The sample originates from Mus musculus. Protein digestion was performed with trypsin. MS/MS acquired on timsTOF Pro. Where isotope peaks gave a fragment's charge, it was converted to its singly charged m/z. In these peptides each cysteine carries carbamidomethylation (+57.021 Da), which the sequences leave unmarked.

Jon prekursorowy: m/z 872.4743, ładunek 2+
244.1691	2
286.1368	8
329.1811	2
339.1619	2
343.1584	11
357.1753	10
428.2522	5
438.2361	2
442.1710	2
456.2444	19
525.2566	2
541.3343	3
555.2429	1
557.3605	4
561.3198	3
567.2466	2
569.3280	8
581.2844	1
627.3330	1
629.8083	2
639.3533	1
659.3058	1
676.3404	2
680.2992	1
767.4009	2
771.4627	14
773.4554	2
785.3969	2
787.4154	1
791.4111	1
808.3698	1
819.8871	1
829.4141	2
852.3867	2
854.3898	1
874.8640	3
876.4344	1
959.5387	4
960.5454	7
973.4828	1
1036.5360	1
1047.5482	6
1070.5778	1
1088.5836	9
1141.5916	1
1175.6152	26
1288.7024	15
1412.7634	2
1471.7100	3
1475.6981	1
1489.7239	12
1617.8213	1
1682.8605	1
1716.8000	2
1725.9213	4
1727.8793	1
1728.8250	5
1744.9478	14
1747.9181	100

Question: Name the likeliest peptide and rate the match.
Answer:
* IDGAVISESTPIAETIK (99%)

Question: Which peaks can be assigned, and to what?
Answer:
561.3198  y5+
771.4627  y7+ +PI
959.5387  y9+ +ST
1088.5836  y10+ +E
1175.6152  y11+ +S
1288.7024  y12+ +I
286.1368  b3+ +IDG
357.1753  b4+ +A
456.2444  b5+ +V
569.3280  b6+ +I
785.3969  b8+ +SE
973.4828  b10+ +ST
1070.5778  y10-H2O+
339.1619  b4-H2O+
438.2361  b5-H2O+
767.4009  b8-H2O+
329.1811  a4+
428.2522  a5+
541.3343  a6+
343.1584  int DGAV

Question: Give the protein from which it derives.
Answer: Lamina-associated polypeptide 2, isoforms beta/delta/epsilon/gamma (Tmpo, Q61029), residues 269 to 285.

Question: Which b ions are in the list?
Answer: b3, b4, b5, b6, b8 and b10.

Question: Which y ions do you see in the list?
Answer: y5, y7, y9, y10, y11 and y12.

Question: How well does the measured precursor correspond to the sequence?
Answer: We calculate m/z 872.4724, so the error is +2.2 ppm.